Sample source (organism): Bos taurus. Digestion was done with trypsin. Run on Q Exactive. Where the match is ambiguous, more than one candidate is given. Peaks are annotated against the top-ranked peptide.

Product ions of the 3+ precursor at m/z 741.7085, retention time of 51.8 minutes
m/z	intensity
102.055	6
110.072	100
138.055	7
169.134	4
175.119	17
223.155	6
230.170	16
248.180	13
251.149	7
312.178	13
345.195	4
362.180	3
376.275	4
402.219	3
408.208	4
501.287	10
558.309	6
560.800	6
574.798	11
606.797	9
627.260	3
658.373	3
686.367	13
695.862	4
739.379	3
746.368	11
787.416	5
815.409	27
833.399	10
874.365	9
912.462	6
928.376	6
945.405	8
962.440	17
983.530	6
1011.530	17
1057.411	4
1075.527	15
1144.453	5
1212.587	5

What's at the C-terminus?
Arginine, symbol R.

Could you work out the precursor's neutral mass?
That works out to 2222.104 Da: (m/z − 1.00728) × 3.

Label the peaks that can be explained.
{"y1": 175.119, "y2": 312.178, "y6": 746.368, "y7": 833.399, "y8": 962.440, "y9": 1075.527, "y10": 1212.587, "y10^2+": 606.797, "b1": 345.195, "b2": 402.219, "b3": 501.287, "b4": 558.309, "b5": 686.367, "b6": 815.409, "b7": 912.462, "b8": 1011.530, "b9^2+": 574.798, "b11^2+": 695.862, "b12^2+": 739.379, "a5": 658.373, "a6": 787.416, "a8": 983.530, "internal-HL-CO": 223.155, "internal-HL": 251.149, "immonium E": 102.055, "immonium H": 110.072, "whole tag": 230.170}

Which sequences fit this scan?
(tmt)-DGVGQEPVHLESPAHEHR
Estimated confidence: firm, 99%

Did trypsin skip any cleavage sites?
No site was missed.

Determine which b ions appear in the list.
b1, b2, b3, b4, b5, b6, b7, b8, b9, b11 and b12.

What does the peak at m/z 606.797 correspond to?
The ion y10^2+ accounts for m/z 606.797: the last 10 residues (HLESPAHEHR), charge 2+.